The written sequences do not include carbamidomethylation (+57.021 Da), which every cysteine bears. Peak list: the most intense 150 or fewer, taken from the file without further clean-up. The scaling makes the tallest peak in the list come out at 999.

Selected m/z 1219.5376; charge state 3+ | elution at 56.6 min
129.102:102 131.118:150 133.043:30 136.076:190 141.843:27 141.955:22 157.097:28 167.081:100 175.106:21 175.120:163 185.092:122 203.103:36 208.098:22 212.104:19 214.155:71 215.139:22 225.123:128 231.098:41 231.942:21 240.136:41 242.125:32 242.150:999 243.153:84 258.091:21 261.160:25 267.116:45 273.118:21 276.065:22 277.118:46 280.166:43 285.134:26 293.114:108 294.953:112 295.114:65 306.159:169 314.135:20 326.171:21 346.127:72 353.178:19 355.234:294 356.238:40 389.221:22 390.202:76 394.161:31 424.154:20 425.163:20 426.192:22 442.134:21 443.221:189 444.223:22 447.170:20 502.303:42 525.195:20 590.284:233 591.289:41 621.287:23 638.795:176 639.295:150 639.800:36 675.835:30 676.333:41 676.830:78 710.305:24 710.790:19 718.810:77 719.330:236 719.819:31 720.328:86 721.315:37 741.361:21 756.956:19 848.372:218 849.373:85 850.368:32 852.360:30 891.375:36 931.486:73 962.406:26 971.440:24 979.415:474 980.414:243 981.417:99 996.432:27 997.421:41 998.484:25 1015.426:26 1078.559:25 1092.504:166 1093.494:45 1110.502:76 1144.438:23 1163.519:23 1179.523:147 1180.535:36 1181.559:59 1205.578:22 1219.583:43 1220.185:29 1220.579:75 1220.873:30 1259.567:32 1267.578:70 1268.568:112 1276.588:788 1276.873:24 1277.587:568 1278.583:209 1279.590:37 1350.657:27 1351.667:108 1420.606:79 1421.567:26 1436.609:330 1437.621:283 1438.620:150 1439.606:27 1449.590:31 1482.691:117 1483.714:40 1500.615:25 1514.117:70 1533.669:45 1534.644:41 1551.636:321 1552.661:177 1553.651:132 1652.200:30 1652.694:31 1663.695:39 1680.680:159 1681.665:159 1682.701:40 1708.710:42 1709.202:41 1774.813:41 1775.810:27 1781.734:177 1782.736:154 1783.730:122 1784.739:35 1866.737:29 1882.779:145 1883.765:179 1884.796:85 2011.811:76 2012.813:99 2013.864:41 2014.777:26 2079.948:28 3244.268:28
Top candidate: IQIFEKGDFSGQ(+0.98)MYETTEDCPSIMEQ(+0.98)FHMR
Est. probability: 0.85
Other contenders: IQIFEKGDFSGQMYETTEDCPSIMEQ(+0.98)FHMR picked at isotope +1 [0.05]
Mods: deamidation on Q12 and deamidation on Q26; Theoretical neutral mass: 3655.5615 Da; Precursor error: +8.0 ppm; Bond coverage: 24 of 29; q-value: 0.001; Species: Homo sapiens; Precursor neutral mass: 3655.591 Da; Stretches of unproven order: I1-Q2, E5-K6, G7-D8, S10-Q12
Peak annotations under the best match: immonium C(cam) (133.04); immonium Y (136.08); internal PS-CO (157.10); internal PS-H2O (167.08); internal TT-CO (175.11); y1 (175.12); internal PS (185.09); internal TT (203.10); a2 (214.16); b2-NH3 (225.12); internal ET (231.10); b2 (242.15); b2 isotope (243.15); internal CP (258.09); internal IF (261.16); internal MY-CO (267.12); internal DC (276.07); internal FE (277.12); internal FH (285.13); internal YE (293.11); internal MY (295.11); y2 (306.16); internal TED (346.13); b3 (355.23); b3 isotope (356.24); internal QIF (389.22); internal IFE (390.20); internal YET (394.16); internal Q(+0.98)MY (424.15); y3-NH3 (426.19); y3 (443.22); y3 isotope (444.22); internal TTED (447.17); b4 (502.30); y4 (590.28); y4 isotope (591.29); y10^2 (638.80); y10^2 isotope (639.30); y10^2 2nd isotope (639.80); b12^2 (676.33); y11-NH3^2 (710.31); y11^2 (718.81); y5 (719.33); y5 isotope (720.33); y6 (848.37); y6 isotope (849.37); y14^2 (891.38); b8 (931.49); y7 (979.42); y7 isotope (980.41); y7 2nd isotope (981.42); y16-H2O^2 (997.42); b9 (1078.56); y8 (1092.50); y9 (1179.52); y9 isotope (1180.54); b11-NH3 (1205.58); y10-NH3 (1259.57); y10 (1276.59); y10 isotope (1277.59); y10 2nd isotope (1278.58); y10 3rd isotope (1279.59); b12 (1351.67); y11 (1436.61); y11 isotope (1437.62); y11 2nd isotope (1438.62); y24^2 (1449.59); b13 (1482.69); y12 (1551.64); y13 (1680.68); b15 (1774.81); b15 isotope (1775.81); y14 (1781.73); y14 isotope (1782.74); y14 2nd isotope (1783.73); y14 3rd isotope (1784.74); y15 (1882.78); y16 (2011.81); y16 isotope (2012.81)

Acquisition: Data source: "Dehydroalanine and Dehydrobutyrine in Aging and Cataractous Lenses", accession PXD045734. The biological material was derived from Homo sapiens. Sample conditions: material: lens fiber cells; extract: urea-soluble fraction; lens region: inner nucleus. Protein digestion was performed with trypsin. The instrument was Q Exactive, and the fragmentation method was HCD.